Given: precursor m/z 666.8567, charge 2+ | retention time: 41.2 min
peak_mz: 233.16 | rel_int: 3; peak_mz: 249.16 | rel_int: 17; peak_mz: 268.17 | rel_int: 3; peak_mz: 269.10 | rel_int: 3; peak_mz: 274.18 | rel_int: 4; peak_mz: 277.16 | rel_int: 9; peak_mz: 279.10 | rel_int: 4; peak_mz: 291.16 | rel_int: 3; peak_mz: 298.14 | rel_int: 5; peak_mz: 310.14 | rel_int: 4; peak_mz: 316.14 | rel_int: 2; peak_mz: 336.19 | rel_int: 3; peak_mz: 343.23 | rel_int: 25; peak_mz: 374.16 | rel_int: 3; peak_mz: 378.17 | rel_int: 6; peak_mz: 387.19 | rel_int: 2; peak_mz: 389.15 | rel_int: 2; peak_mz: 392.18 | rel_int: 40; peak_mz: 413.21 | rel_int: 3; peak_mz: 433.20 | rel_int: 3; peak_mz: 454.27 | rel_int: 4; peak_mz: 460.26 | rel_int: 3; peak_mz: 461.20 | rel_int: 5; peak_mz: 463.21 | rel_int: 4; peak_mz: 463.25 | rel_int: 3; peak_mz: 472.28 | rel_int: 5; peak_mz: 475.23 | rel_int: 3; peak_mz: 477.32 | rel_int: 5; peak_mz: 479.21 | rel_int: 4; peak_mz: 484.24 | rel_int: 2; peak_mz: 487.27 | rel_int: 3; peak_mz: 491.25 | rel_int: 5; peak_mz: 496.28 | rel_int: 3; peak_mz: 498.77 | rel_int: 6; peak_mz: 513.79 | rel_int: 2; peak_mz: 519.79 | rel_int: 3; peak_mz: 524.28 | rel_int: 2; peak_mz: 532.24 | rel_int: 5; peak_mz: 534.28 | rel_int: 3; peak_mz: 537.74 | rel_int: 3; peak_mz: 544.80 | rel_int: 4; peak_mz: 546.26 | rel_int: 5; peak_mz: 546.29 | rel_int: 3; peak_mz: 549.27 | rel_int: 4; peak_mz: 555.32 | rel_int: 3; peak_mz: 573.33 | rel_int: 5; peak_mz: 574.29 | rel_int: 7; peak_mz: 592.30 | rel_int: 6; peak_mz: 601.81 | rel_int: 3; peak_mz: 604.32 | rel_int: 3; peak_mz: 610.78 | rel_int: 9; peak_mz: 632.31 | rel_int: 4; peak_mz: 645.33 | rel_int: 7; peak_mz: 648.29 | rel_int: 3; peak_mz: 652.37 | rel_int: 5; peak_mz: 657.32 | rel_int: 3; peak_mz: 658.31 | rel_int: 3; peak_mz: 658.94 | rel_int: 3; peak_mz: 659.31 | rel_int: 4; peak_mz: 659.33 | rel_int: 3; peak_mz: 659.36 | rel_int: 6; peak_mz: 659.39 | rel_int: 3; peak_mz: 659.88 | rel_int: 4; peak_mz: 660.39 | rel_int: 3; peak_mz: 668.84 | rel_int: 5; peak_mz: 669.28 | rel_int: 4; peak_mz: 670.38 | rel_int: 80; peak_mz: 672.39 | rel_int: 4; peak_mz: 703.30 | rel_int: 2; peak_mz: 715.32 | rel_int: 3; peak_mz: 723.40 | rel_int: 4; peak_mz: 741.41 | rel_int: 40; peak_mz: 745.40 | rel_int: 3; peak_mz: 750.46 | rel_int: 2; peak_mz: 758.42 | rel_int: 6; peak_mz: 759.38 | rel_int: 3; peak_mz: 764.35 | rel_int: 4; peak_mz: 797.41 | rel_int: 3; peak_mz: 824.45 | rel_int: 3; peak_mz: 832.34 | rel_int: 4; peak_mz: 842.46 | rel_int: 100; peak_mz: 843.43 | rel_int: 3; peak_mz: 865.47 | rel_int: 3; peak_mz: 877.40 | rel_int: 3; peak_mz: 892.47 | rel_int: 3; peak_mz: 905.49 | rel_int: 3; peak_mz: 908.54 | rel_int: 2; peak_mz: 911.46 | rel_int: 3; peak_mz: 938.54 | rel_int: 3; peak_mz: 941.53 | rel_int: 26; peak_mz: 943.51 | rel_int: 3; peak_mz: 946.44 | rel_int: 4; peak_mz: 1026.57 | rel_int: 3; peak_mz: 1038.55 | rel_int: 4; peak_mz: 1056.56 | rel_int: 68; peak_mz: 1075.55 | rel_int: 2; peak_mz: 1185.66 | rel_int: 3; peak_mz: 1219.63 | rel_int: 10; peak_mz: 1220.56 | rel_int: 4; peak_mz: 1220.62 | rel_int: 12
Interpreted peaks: 842.46 -> y8, 670.38 -> y6, 1056.56 -> y10, 392.18 -> b3, 741.41 -> y7, 941.53 -> y9, 343.23 -> y3, 249.16 -> a2, 1219.63 -> y11, 277.16 -> b2, 645.33 -> b6-H2O, 574.29 -> b5-H2O, 592.30 -> b5, 491.25 -> b4, 472.28 -> y4, 652.37 -> y6-H2O, 573.33 -> y5, 1038.55 -> y10-H2O, 723.40 -> y7-H2O, 479.21 -> int(YDVT), 454.27 -> y4-H2O, 824.45 -> y8-H2O, 555.32 -> y5-H2O, 601.81 -> y11-NH3++, 463.25 -> a4, 843.43 -> b8-H2O
Likeliest peptide: IYDVTAPTEPVK
Conf.: secure, 99%
Close rivals: none close
Elemental formula: C61H97N13O20 | Share of listed intensity explained: 65% | Bond coverage: 9 of 11

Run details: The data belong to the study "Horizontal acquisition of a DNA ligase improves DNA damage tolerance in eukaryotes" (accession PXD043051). This one is from Adineta vaga. The sample was digested using trypsin. Acquisition instrument: timsTOF Pro.